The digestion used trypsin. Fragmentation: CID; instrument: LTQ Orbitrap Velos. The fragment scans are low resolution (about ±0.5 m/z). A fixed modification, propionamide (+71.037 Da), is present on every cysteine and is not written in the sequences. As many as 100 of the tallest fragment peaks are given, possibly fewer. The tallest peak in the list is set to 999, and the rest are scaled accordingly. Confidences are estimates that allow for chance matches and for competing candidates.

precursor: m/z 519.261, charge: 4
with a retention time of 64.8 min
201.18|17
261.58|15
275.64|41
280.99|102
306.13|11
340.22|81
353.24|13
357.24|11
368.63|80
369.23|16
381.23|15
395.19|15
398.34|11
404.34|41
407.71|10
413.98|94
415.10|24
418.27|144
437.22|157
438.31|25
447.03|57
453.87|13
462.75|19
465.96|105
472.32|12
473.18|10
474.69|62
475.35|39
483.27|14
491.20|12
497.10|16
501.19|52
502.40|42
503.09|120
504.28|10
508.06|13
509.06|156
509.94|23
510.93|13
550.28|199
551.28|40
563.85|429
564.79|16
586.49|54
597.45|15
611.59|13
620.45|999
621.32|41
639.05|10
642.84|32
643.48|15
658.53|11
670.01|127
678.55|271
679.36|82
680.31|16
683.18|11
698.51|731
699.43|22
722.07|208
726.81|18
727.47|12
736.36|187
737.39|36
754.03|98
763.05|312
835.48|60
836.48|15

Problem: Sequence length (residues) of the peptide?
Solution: 18 residues.

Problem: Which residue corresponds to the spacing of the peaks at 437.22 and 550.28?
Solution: The spacing of 113.06 matches leucine or isoleucine (L/I), whose residue mass is 113.08.

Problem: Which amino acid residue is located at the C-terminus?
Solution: That is lysine (K).

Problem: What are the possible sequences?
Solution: HADLLEGVISDEHWDLPK (99%)

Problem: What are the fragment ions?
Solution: 563.85 y9 2+ | 620.45 y10 2+ +I | 413.98 y10 3+ | 670.01 y11 2+ +V | 698.51 y12 2+ +G | 763.05 y13 2+ +E | 437.22 b4 | 550.28 b5 +L | 275.64 b5 2+ | 736.36 b7 +EG | 368.63 b7 2+ | 835.48 b8 +V | 418.27 b8 2+ | 474.69 b9 2+ +I | 754.03 y13-H2O 2+ | 340.22 y3-NH3 or b6 2+ | 465.96 b9-H2O 2+ or y12 3+ | 438.31 b4 M+1 | 551.28 b5 M+1 | 737.39 b7 M+1 | 836.48 b8 M+1

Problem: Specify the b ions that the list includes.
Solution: b4, b5, b7, b8 and b9.

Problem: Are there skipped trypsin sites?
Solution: No site was missed.

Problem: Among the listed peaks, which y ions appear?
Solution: y9, y10, y11, y12 and y13.

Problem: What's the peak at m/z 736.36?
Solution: m/z 736.36: b7, the first 7 residues (HADLLEG), charge 1+.